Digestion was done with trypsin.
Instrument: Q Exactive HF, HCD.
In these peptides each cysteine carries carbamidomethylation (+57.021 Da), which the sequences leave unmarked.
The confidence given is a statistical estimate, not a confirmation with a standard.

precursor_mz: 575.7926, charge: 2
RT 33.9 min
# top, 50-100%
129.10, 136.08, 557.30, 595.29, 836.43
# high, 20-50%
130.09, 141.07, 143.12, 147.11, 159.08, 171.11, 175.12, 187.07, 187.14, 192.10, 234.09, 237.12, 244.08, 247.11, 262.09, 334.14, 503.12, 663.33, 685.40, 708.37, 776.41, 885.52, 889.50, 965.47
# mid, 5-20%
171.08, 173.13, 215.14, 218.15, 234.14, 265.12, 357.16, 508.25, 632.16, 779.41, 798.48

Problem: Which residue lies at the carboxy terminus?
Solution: Lysine, symbol K.

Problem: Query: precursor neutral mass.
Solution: Result 1149.571 Da; calc: (m/z − 1.00728) × 2.

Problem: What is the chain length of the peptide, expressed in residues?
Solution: Length: 11 residues.

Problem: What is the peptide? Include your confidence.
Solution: CTLIDSTAAAK (99%)

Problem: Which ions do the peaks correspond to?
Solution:
y1-H2O 129.10
y1-NH3 130.09
y1 147.11
y2 218.15
a2 234.09
b2-H2O 244.08
b2 262.09
b3-H2O 357.16
y7 663.33
y8 776.41
y9 889.50
Another precursor seems to contribute: YTSIKPLGDR (2+, m/z 575.32): y1 175.12, b2 265.12, y5 557.30, y6 685.40, y7 798.48, y8 885.52